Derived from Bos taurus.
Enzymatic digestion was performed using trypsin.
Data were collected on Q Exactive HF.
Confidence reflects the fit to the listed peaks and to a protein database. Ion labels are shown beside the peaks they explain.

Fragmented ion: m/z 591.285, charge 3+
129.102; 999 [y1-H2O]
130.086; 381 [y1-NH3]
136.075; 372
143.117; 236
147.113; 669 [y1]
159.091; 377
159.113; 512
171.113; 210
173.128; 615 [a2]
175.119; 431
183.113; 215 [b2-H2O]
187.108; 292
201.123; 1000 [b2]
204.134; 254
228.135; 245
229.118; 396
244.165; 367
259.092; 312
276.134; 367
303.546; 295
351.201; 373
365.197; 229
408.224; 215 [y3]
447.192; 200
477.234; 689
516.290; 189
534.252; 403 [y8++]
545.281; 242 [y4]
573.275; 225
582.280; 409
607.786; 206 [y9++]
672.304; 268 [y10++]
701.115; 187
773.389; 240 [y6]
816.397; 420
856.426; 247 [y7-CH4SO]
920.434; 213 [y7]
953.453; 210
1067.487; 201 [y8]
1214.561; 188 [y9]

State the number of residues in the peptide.
A total of 14 residues.

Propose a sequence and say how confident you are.
LSVEEFFM[Oxidation]DLHNFK (almost certain)

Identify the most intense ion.
The peak at m/z 201.123 comes from b2, that is, the first 2 residues (LS), charge 1+.

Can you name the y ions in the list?
y1, y3, y4, y6, y7, y8, y9 and y10.